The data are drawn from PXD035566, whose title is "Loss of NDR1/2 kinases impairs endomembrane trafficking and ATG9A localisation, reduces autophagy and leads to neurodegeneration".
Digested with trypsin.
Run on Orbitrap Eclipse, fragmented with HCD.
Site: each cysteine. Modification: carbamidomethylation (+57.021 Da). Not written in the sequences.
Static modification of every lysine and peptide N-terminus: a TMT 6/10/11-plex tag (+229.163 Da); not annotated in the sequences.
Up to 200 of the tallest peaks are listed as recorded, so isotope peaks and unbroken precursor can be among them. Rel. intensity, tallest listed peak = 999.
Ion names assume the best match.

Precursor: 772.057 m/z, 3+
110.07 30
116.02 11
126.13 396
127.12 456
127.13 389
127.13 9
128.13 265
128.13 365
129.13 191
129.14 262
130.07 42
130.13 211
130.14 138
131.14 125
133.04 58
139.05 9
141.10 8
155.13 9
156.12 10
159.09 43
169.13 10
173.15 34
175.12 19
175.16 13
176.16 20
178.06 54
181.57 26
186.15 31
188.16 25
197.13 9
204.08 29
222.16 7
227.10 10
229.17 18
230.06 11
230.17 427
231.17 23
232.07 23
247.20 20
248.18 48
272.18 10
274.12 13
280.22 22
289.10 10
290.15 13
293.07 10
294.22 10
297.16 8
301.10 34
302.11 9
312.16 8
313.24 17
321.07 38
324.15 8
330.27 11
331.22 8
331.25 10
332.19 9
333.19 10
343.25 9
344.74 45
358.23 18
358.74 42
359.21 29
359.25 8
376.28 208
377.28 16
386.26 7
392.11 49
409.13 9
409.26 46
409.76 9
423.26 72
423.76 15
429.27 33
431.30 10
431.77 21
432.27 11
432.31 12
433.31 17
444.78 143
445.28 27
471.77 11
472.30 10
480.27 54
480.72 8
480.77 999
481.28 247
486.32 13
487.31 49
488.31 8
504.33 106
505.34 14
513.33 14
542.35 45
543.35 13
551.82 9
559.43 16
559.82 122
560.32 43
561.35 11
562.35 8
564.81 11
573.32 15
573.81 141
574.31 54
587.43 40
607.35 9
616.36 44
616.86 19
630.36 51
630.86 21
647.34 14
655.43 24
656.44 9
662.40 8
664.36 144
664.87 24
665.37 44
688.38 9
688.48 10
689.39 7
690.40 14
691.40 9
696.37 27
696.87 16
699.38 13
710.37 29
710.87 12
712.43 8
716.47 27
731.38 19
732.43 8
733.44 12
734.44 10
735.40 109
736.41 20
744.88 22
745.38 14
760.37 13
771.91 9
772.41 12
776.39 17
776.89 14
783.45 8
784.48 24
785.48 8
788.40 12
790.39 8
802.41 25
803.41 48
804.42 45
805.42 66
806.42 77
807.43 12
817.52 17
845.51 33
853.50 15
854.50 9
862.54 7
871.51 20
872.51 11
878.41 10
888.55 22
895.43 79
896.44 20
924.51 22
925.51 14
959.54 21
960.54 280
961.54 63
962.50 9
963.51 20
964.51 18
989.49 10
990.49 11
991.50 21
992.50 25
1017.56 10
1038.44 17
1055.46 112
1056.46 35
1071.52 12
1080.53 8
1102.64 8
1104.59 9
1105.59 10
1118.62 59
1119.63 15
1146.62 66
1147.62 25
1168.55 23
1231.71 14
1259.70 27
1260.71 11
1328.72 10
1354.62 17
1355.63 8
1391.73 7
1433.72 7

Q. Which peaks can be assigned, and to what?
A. y1 376.28, y2 504.33, y3 664.36, y4 735.40, y5 895.43, y6 1055.46, y7 1168.55, y8 1354.62, b1 587.43, b1^2 294.22, b2 716.47, b2^2 358.74, b3 845.51, b3^2 423.26, b4 960.54, b4^2 480.77, b5 1146.62, b5^2 573.81, b6 1259.70, b6^2 630.36, b7^2 710.37, b8^2 790.39, y1-17 359.25, y2-18 486.32, y2-17 487.31, y3-17 647.34, y5-17 878.41, y6-17 1038.44, b4-18^2 471.77, b5-18^2 564.81, a1 559.43, a2 688.48, a3 817.52, a5 1118.62, a6 1231.71, internal-CA-28 204.08, internal-CA 232.07, internal-IC 274.12, internal-CQ 289.10, internal-CC-28 293.07, internal-DW 302.11, internal-CC 321.07, internal-CCA 392.11, imm C(cam) 133.04, imm W 159.09, whole tag 230.17, reporter 126.13, reporter 127.12, reporter 127.13, reporter 127.13, reporter 128.13, reporter 128.13, reporter 129.13, reporter 129.14, reporter 130.13, reporter 130.14, reporter 131.14, whole tag isotope 231.17, y1 isotope 377.28, b3^2 isotope 423.76, b4^2 isotope 481.28, y2-17 isotope 488.31, y2 isotope 505.34, b5^2 isotope 574.31, b6^2 isotope 630.86, y3 isotope 665.37, b7^2 isotope 710.87, y4 isotope 736.41, y5 isotope 896.44, b4 isotope 961.54, y6 isotope 1056.46, a5 isotope 1119.63, b5 isotope 1147.62, b6 isotope 1260.71, y8 isotope 1355.63

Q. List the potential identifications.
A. KEEDWICCACQK (near certain)

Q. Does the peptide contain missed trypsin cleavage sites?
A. 1 missed: after K1.

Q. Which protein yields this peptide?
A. Myelin-associated oligodendrocyte basic protein (Mobp, Q9D2P8), residues 56 to 67.

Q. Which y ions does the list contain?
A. y1, y2, y3, y4, y5, y6, y7 and y8.

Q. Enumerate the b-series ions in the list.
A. b1, b2, b3, b4, b5, b6, b7 and b8.